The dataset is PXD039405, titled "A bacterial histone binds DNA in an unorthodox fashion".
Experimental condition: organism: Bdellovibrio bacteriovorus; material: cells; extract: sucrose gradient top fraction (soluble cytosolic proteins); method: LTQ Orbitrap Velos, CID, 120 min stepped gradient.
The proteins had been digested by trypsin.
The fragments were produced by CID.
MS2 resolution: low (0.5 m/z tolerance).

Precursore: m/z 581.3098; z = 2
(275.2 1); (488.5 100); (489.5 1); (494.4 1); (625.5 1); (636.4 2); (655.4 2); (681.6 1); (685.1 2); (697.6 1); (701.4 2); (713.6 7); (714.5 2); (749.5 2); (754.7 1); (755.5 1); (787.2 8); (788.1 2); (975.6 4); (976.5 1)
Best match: VSPEIVFDQK
Reliability: confident, 99%
Molecular formula: C53H84N12O17
Mass error: -2.3 ppm
Cleavages seen: 5 of 9
From protein: carbonic anhydrase (B9G79_10310, A0A1Z3N931)
Location: 152-161
Protein's organism: Bdellovibrio bacteriovorus
Precursor neutral mass: 1160.605 Da
Residues the ladder does not order: V1-S2, P3-E4, F7-D8, Q9-K10
Fragment matches: 275.2 y2 +QK | 636.4 y5 +VFD | 749.5 y6 +I | 975.6 y8 +PE | 488.5 y8²⁺ | 625.5 b6 | 976.5 y8 isotope